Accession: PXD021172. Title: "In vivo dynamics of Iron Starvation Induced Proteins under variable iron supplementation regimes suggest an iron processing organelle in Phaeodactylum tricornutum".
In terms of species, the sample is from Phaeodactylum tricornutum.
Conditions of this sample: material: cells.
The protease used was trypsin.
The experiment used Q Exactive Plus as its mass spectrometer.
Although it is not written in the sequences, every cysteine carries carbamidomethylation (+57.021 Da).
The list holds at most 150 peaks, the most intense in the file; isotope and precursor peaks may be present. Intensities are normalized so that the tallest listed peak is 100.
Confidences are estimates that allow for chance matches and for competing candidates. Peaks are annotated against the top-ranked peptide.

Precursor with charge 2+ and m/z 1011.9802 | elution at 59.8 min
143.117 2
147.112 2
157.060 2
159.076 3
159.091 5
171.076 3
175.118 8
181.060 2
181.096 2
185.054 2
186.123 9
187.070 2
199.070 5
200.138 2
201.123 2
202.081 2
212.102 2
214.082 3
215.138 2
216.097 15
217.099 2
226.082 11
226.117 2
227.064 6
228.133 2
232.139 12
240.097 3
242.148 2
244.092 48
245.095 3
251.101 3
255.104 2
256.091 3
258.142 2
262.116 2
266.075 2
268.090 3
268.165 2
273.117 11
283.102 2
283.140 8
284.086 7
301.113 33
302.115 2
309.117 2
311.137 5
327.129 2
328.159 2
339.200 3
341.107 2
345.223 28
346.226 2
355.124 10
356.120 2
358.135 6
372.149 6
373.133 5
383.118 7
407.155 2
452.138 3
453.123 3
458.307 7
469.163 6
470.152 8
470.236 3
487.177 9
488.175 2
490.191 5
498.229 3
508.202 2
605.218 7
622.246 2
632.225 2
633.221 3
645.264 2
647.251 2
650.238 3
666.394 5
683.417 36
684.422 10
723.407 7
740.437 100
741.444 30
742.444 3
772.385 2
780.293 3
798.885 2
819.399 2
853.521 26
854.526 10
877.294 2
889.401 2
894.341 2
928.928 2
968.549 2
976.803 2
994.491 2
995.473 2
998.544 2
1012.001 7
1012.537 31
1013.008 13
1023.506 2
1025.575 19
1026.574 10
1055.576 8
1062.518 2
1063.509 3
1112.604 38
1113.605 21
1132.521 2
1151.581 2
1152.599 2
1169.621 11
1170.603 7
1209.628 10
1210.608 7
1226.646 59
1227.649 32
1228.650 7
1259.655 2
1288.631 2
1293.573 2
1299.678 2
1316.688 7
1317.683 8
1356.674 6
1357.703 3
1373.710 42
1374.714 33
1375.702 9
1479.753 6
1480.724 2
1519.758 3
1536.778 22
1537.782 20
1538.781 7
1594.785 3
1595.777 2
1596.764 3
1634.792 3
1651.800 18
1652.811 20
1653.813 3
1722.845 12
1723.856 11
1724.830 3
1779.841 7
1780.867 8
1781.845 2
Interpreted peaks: 740.437 y6, 1025.575 y9, 1112.604 y10, 1226.646 y11, 1373.710 y12, 1536.778 y13, 1651.800 y14, 1722.845 y15, 244.092 b2, 301.113 b3, 372.149 b4, 487.177 b5, 650.238 b6, 723.407 y6-NH3, 1209.628 y11-NH3, 1356.674 y12-NH3, 1519.758 y13-NH3, 226.082 b2-H2O, 227.064 b2-NH3, 283.102 b3-H2O, 284.086 b3-NH3, 355.124 b4-NH3, 469.163 b5-H2O, 470.152 b5-NH3, 632.225 b6-H2O, 216.097 a2, 273.117 a3, 622.246 a6, 159.076 internal EG-CO, 187.070 internal EG, 202.081 internal NS, 226.117 internal PQ, 242.148 internal QI, 262.116 internal FN, 268.165 internal IGP, 283.140 internal GPQ, 311.137 internal YF, 339.200 internal PQI, 373.133 internal EGAD, 407.155 internal GADY, 217.099 a2 13C, 245.095 b2 13C, 302.115 b3 13C, 741.444 y6 13C, 742.444 y6 13C2, 1026.574 y9 13C, 1113.605 y10 13C, 1227.649 y11 13C, 1228.650 y11 13C2, 1374.714 y12 13C, 1537.782 y13 13C, 1538.781 y13 13C2, 1652.811 y14 13C, 1653.813 y14 13C2, 1723.856 y15 13C
Top candidate: NEGADYFNSDIGPQILRN, fairly confident or NEGADYFNSDGIPQILRN, doubtful
The peaks leave doubt about the order of one residue pair.
Modifications: none | Molecular formula: C87H131N25O31 | Monoisotopic mass: 2021.9443 Da | Precursor error: +0.8 ppm | Matched intensity: 62% | Bond coverage: 9 of 17 | Organism: Phaeodactylum tricornutum | Neutral mass: 2021.946 Da